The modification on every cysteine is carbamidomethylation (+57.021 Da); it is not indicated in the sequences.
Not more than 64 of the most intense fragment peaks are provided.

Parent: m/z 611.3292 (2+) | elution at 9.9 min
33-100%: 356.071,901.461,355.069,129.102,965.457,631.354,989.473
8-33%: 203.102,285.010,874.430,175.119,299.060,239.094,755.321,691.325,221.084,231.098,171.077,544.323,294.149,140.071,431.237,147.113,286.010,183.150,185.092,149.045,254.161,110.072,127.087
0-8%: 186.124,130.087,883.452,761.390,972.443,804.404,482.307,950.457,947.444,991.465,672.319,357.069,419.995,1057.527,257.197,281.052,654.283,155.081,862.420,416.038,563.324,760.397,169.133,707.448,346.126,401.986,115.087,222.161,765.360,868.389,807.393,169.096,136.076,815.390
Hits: {"KKPLTGSTDM(ox)K": 0.90}
Formula: C51H92N14O18S | Theoretical neutral mass: 1220.6435 Da | Explained intensity: 28% | Bonds covered: 5 of 10 | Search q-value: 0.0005 | Protein's organism: Apis mellifera | Measured neutral mass: 1220.644 Da | Stretches of unproven order: P3-L4, G6-D9
Annotation: 901.461 -> y9-64, 129.102 -> y1-18, 965.457 -> y9, 755.321 -> y7, 691.325 -> y7-64, 294.149 -> y2, 147.113 -> y1, 130.087 -> y1-17, 947.444 -> y9-18, 1057.527 -> b10-18, 257.197 -> b2, 654.283 -> y6

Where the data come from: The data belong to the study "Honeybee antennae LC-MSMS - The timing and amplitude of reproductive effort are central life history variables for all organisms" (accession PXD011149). Biological source: Apis mellifera. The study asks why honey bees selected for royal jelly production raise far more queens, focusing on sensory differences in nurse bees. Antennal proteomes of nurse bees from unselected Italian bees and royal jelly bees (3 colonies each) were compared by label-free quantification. Nurse bee antennae homogenized in liquid nitrogen, urea/thiourea/CHAPS lysis, trypsin digestion, high pH reversed-phase fractionation into 7 fractions; nano-LC-MS/MS on Q Exactive HF with EASY-nLC 1200; label-free quantification in PEAKS. Cleavage enzyme: trypsin.